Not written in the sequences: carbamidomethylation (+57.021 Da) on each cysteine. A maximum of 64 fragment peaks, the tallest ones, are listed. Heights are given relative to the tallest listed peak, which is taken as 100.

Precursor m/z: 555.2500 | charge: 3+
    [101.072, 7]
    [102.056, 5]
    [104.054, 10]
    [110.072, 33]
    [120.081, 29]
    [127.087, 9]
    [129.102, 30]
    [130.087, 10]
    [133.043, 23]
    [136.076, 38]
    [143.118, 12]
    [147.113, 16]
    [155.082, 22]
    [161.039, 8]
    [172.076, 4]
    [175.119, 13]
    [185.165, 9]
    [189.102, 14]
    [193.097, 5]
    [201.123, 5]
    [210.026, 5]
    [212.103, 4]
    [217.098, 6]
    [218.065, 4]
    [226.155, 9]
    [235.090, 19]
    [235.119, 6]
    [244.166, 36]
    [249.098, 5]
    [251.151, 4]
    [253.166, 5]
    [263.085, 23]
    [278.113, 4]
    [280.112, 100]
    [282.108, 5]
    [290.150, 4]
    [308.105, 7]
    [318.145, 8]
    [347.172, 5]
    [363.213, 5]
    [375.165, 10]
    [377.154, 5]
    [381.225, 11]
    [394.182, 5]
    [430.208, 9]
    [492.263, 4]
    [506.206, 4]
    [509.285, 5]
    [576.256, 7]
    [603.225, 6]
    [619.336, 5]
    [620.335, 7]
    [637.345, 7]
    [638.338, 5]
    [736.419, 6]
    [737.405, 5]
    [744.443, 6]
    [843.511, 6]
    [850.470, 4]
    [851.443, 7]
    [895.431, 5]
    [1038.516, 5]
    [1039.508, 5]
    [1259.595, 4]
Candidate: CFPGYGMN[+0.9840]VQQHPK, probability 0.95
PTMs: deamidation on N8; Formula: C73H106N20O21S2; Calculated mass: 1662.7283 Da; Explained intensity: 67%; Bond coverage: 10 of 13; Protein's organism: Homo sapiens; Precursor neutral mass: 1662.728 Da; Order not fixed by the main ion series: C1-F2, G4-Y5, G6-M7
Peak labels: 147.113 y1, 244.166 y2, 381.225 y3, 509.285 y4, 637.345 y5, 736.419 y6, 851.443 y7, 1039.508 y9, 1259.595 y11, 308.105 b2, 129.102 y1-H2O, 130.087 y1-NH3, 226.155 y2-H2O, 363.213 y3-H2O, 492.263 y4-NH3, 133.043 a1, 280.112 a2, 127.087 int PG-CO, 155.082 int PG, 235.119 int HP, 278.113 int GYG, 318.145 int PGY, 375.165 int PGYG, 394.182 int QQH, 506.206 int PGYGM, 101.072 immonium Q, 104.054 immonium M, 110.072 immonium H, 120.081 immonium F, 136.076 immonium Y

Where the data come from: Source species: Homo sapiens. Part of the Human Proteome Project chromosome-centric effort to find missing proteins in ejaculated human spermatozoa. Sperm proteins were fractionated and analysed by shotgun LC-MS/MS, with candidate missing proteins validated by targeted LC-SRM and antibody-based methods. Experimental condition: material: ejaculated spermatozoa. The digesting enzyme was trypsin. Fragmentation technique: HCD.